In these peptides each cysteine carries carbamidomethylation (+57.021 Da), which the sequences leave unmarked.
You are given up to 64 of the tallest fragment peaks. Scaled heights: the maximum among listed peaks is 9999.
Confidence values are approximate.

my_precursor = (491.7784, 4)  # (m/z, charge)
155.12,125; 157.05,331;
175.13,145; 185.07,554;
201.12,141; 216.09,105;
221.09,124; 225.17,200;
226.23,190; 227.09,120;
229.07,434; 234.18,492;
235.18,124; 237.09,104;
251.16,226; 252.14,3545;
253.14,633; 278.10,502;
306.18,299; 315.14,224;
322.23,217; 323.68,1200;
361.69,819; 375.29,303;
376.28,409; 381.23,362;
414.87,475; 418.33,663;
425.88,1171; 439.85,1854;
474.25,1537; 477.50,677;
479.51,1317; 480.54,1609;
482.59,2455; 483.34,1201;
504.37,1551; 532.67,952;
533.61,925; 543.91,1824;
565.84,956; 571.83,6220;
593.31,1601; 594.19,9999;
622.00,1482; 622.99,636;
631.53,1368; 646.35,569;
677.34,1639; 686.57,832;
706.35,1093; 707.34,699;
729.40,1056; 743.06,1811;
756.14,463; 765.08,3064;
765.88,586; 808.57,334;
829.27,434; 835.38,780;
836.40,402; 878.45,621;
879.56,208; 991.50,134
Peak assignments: [(155.12, "y1"), (157.05, "a2"), (185.07, "b2"), (234.18, "y2-H2O"), (252.14, "y2"), (361.69, "b6++"), (439.85, "b8++"), (479.51, "y9++"), (504.37, "b9++"), (532.67, "b10++"), (543.91, "y10++"), (571.83, "b16+++"), (593.31, "y5 or b5"), (594.19, "y16+++"), (622.00, "y12++"), (677.34, "b13-H2O++ or y13-H2O++"), (686.57, "y13++ or b13++"), (743.06, "y14++ or b14++"), (878.45, "b8"), (879.56, "b8 13C")]
Proposed peptide: ALER[Label:13C(6)15N(4)]LEGVEGVAHIIDPK[Label:13C(6)15N(2)]
Confidence: 99%
PTMs: a heavy SILAC label on R4 and a heavy SILAC label on K18
Matched intensity: 56%
Bonds covered: 7 of 17
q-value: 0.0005
Taxon: Homo sapiens
Observed mass: 1963.084 Da
Stretches of unproven order: A1-L2, E3-E6, G7-V8, V11-D16

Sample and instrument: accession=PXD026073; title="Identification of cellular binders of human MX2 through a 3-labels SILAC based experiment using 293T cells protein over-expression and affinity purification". Derived from Homo sapiens. The sample: strain: 293T; material: cell lysate; extract: streptavidin affinity purification. Proteins were proteolysed with trypsin. Mass spectrometer used: LTQ Orbitrap Velos. Fragment tolerance: 0.5 m/z.